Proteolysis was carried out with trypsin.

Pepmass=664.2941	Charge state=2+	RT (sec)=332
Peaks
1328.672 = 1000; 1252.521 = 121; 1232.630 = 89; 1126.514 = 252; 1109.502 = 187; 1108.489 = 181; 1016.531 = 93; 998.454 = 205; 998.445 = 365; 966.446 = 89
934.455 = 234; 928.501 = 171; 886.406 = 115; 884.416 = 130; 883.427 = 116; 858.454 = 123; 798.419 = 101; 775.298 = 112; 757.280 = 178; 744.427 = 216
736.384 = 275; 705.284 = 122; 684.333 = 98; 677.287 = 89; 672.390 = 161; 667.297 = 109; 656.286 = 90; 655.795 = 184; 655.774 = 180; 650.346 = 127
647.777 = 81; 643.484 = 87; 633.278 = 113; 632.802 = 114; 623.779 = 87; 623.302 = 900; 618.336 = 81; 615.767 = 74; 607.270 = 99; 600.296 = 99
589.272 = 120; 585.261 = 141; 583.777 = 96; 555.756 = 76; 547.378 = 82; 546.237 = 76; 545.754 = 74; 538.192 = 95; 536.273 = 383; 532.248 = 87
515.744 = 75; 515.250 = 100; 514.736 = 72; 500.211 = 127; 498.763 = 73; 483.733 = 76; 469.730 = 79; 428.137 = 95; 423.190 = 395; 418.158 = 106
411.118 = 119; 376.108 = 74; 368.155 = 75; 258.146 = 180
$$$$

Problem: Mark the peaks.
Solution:
mz,ion
423.190,y3 +M(ox)EK
536.273,y4 +I
623.302,y5 +S
736.384,y6 +L
883.427,y7 +M(ox)
998.454,y8 +D
1126.514,y9 +Q
705.284,b6
258.146,y2-H2O
672.390,y6-CH4SO
934.455,y8-CH4SO
1108.489,y9-H2O
1109.502,y9-NH3
428.137,b4-NH3
775.298,b7-NH3
677.287,a6
655.774,p-NH3^2

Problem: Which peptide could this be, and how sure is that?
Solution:
1. SNQDM(ox)LSIM(ox)EK	99%

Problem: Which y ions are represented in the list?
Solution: y3, y4, y5, y6, y7, y8 and y9.

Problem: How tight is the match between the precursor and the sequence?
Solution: Using the theoretical m/z of 664.2971, one obtains an error of -4.4 ppm.